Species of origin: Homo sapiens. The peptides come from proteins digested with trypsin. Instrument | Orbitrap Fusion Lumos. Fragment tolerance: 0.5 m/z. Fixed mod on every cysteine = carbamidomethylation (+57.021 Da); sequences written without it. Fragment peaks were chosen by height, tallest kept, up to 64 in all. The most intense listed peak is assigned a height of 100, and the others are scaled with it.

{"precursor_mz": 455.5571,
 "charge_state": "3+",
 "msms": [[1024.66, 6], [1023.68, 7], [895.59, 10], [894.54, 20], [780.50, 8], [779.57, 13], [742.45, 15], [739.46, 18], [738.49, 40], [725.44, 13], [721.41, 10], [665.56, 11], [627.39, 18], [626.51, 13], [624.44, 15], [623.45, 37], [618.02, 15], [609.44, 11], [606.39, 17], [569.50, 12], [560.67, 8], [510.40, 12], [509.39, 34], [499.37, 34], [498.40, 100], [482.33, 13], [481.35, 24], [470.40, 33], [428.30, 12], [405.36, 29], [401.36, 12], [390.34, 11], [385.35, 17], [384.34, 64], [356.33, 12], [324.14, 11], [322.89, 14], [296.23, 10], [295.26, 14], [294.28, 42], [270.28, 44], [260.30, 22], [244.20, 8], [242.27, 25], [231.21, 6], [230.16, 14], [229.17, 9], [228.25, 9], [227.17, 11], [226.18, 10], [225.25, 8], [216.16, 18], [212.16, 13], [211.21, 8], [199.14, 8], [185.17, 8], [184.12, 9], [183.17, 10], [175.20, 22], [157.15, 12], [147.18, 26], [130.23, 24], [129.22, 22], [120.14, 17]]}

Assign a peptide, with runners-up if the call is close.
- RINNEDNSQFK (confidence 99%)

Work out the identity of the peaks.
ion	m/z
y1	147.18
y2	294.28
y4	509.39
y5	623.45
y6	738.49
b2	270.28
b3	384.34
b4	498.40
b5	627.39
b6	742.45
y5-NH3	606.39
y6-NH3	721.41
b4-NH3	481.35
b5-H2O	609.44
a2	242.27
a3	356.33
a4	470.40
a1 or y1-H2O	129.22
imm(F)	120.14
b3 13C	385.35
b4 13C	499.37
y4 13C	510.40
y5 13C	624.44
y6 13C	739.46

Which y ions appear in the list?
y1, y2, y4, y5 and y6.

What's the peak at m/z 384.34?
m/z 384.34 corresponds to b3, i.e. the first 3 residues (RIN), charge 1+.

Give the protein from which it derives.
Serine/threonine-protein kinase tousled-like 1 (TLK1, Q9UKI8), residues 437 to 447.

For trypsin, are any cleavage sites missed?
1 left uncut: after R1.